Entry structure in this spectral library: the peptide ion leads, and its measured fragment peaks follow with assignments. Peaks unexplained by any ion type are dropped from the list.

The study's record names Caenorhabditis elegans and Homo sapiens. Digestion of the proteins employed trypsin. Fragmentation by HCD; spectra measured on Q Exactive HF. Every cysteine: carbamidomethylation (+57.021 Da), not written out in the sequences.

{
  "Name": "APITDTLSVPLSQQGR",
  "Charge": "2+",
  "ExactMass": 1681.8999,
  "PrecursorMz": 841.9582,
  "peaks": {"141.102": [0.24, "a2"],"169.097": [0.48, "b2"],"169.133": [0.07, "internal VP-28"],"175.119": [0.07, "y1"],"183.150": [0.14, "internal PI-28"],"186.089": [0.04, "internal QG"],"197.129": [0.05, "internal VP"],"211.144": [0.13, "internal PI"],"254.185": [0.03, "a3"],"264.170": [0.05, "b3-18"],"282.182": [0.13, "b3"],"294.180": [0.04, "internal PIT-18"],"312.191": [0.11, "internal PIT"],"365.220": [0.05, "b4-18"],"383.229": [0.11, "b4"],"426.234": [0.04, "internal PLSQ"],"427.220": [0.18, "internal PITD"],"480.243": [0.05, "b5-18"],"488.256": [0.04, "y4"],"498.256": [0.09, "b5"],"528.265": [0.05, "internal PITDT"],"575.289": [0.06, "y5"],"581.292": [0.06, "b6-18"],"599.301": [0.08, "b6"],"641.350": [0.05, "internal PITDTL"],"688.377": [0.04, "y6"],"768.398": [0.08, "y7-17"],"781.405": [0.06, "b8-18"],"785.426": [1.00, "y7"],"884.497": [0.16, "y8"],"971.527": [0.55, "y9"],"1084.613": [0.20, "y10"],"1185.658": [0.23, "y11"],"1300.687": [0.22, "y12"],"1401.732": [0.40, "y13"],"1514.818": [0.07, "y14"]}
}
Confidence in the match: firm, 99%

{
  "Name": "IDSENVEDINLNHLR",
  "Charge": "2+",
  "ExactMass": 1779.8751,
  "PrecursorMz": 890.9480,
  "peaks": {"175.119": [0.31, "y1"],"186.124": [0.17, "internal NV-28"],"189.088": [0.08, "internal SE-28"],"199.071": [0.07, "internal SE-18"],"201.124": [0.20, "a2"],"203.066": [0.10, "internal DS"],"214.118": [0.10, "internal NV"],"217.082": [0.22, "internal SE"],"229.119": [0.34, "b2"],"244.092": [0.13, "internal EN"],"288.203": [0.16, "y2"],"298.139": [0.13, "b3-18"],"314.099": [0.14, "internal DSE-18"],"316.150": [0.17, "b3"],"331.124": [0.23, "internal SEN"],"332.109": [0.07, "internal DSE"],"343.161": [0.07, "internal ENV"],"425.262": [0.20, "y3"],"427.178": [0.09, "b4-18"],"446.153": [0.12, "internal DSEN"],"522.282": [0.08, "y4-17"],"539.304": [0.28, "y4"],"542.211": [0.12, "b5-17"],"559.232": [0.12, "b5"],"652.388": [0.15, "y5"],"658.300": [0.11, "b6"],"749.414": [0.07, "y6-17"],"766.432": [0.42, "y6"],"879.520": [0.41, "y7"],"977.516": [0.09, "y8-17"],"994.544": [0.50, "y8"],"1106.558": [0.12, "y9-17"],"1123.584": [1.00, "y9"],"1222.668": [0.23, "y10"],"1319.662": [0.12, "y11-17"],"1336.685": [0.32, "y11"]}
}
Confidence in the match: firm, 99%